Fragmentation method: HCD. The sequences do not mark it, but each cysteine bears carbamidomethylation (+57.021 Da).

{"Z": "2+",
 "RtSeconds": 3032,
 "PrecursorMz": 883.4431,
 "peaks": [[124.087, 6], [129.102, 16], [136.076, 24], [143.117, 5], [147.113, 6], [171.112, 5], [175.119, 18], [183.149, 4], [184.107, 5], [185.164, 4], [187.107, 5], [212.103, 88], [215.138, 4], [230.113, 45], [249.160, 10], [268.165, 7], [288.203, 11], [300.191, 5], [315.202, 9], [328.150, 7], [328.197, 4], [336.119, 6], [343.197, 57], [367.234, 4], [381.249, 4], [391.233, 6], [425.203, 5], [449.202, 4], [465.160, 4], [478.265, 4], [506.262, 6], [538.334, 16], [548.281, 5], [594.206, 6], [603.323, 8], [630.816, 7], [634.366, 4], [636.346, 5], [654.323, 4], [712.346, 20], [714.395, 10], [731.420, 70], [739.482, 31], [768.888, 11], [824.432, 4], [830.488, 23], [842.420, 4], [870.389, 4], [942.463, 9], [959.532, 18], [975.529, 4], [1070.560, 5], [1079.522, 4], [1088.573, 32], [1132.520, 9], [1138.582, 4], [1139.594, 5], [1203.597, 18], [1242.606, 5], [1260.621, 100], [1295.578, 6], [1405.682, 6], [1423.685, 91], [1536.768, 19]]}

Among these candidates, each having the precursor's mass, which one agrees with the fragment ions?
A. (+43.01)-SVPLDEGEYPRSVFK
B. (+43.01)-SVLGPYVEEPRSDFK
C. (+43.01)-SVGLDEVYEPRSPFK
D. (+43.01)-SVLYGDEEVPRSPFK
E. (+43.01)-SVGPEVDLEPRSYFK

The answer is D.

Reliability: secure, 99%
Annotated peaks: 129.102 = y1-H2O | 136.076 = immonium Y | 147.113 = y1 | 212.103 = b2-H2O | 230.113 = b2 | 315.202 = a3 | 336.119 = internal YGD | 343.197 = b3 | 391.233 = y3 | 449.202 = internal LYGD | 465.160 = internal YGDE | 478.265 = y4 | 506.262 = b4 | 630.816 = y11^2 | 634.366 = y5 | 712.346 = y12^2 | 714.395 = y6-NH3 | 731.420 = y6 | 768.888 = y13^2 | 830.488 = y7 | 959.532 = y8 | 1070.560 = y9-H2O | 1088.573 = y9 | 1132.520 = b10 | 1203.597 = y10 | 1242.606 = y11-H2O | 1260.621 = y11 | 1405.682 = y12-H2O | 1423.685 = y12 | 1536.768 = y13